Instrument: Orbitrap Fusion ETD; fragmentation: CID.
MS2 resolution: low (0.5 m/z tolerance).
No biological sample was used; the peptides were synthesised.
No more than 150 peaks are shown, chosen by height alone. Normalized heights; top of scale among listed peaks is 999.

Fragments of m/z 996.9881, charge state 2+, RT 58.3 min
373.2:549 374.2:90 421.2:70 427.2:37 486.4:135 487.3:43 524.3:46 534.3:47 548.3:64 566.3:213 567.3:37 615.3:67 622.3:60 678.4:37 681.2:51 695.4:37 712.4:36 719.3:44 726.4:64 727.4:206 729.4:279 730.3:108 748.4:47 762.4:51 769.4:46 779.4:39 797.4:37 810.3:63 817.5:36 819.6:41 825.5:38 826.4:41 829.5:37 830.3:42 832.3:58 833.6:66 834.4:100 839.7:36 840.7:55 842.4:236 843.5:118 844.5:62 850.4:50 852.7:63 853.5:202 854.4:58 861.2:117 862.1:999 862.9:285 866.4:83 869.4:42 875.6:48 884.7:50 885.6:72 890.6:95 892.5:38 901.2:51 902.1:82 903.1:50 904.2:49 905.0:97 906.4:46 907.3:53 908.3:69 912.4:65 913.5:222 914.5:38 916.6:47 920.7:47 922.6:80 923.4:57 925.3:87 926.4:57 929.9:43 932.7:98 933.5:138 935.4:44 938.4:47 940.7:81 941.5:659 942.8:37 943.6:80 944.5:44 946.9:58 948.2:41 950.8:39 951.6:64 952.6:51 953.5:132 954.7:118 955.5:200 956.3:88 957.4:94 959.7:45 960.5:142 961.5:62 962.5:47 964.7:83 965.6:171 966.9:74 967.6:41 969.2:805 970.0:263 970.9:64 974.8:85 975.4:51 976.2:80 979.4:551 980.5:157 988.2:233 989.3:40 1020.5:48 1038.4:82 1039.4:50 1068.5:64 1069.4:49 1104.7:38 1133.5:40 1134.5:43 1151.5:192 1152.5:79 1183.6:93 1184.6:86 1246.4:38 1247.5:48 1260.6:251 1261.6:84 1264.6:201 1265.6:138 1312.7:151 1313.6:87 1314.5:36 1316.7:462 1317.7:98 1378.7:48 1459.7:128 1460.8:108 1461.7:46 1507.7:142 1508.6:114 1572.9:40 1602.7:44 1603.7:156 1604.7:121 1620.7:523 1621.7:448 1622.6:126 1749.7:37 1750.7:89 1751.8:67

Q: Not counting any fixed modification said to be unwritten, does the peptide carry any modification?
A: Yes, namely carbamidomethylation on C1.

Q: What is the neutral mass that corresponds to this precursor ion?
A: 1991.962 Da, which is the difference m/z − 1.00728 multiplied by 2.

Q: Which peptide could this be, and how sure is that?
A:
1. C(cam)EMLFEDLLLNEIPEK (99%)

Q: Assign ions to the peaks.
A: {"373.2": "y3", "1620.7": "b13", "1621.7": "b13 isotope", "729.4": "y6", "842.4": "y7", "988.2": "precursor-H2O++", "1264.6": "b10", "955.5": "y8", "1151.5": "b9", "1603.7": "b13-NH3", "1312.7": "y11", "1507.7": "b12", "1265.6": "b10 isotope", "486.4": "y4", "1459.7": "y12", "1604.7": "b13-NH3 isotope", "843.5": "y7 isotope", "1508.6": "b12 isotope", "1460.8": "y12 isotope", "730.3": "y6 isotope", "1183.6": "y10", "374.2": "y3 isotope", "956.3": "y8 isotope", "1313.6": "y11 isotope", "925.3": "b7", "1184.6": "y10 isotope", "1038.4": "b8", "1152.5": "b9 isotope", "421.2": "b3", "615.3": "y5", "810.3": "b6", "926.4": "b7 isotope", "907.3": "b7-H2O", "681.2": "b5", "1039.4": "b8 isotope", "1378.7": "b11", "1020.5": "b8-H2O", "534.3": "b4", "1602.7": "b13-H2O", "487.3": "y4 isotope", "1133.5": "b9-H2O", "1572.9": "y13", "825.5": "y7-NH3", "712.4": "y6-NH3"}

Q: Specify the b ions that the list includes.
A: b3, b4, b5, b6, b7, b8, b9, b10, b11, b12 and b13.

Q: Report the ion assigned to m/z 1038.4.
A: Peak m/z 1038.4 -> b8: the first 8 residues (CEMLFEDL), charge 1+.

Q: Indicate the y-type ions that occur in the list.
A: y3, y4, y5, y6, y7, y8, y10, y11, y12 and y13.